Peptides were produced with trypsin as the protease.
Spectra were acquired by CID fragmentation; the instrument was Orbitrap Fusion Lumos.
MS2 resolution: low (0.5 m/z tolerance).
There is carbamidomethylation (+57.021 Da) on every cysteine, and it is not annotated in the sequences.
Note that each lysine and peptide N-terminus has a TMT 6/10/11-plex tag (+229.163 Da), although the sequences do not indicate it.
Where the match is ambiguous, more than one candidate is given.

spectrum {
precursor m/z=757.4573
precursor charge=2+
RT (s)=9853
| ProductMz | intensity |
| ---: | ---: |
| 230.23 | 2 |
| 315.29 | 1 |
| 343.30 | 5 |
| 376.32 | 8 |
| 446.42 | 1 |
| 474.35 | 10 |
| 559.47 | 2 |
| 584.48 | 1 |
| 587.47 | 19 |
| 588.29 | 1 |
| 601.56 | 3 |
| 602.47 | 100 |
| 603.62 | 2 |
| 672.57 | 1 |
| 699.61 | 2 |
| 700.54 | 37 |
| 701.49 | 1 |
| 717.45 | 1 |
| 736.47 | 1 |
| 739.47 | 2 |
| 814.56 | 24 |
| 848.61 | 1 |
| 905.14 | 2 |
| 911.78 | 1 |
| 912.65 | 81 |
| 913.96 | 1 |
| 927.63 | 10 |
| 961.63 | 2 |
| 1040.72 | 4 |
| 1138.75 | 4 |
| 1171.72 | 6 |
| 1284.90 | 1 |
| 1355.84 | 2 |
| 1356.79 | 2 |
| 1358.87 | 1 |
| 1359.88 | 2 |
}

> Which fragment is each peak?
376.32 (y1), 602.47 (y3), 814.56 (y5), 927.63 (y6), 1040.72 (y7), 1171.72 (y8), 343.30 (b1), 474.35 (b2), 587.47 (b3), 700.54 (b4), 912.65 (b6), 1138.75 (b8), 446.42 (a2), 559.47 (a3), 588.29 (b3 13C), 603.62 (y3 13C), 701.49 (b4 13C)

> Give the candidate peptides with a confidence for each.
LMILPDPEK
P(correct): 99%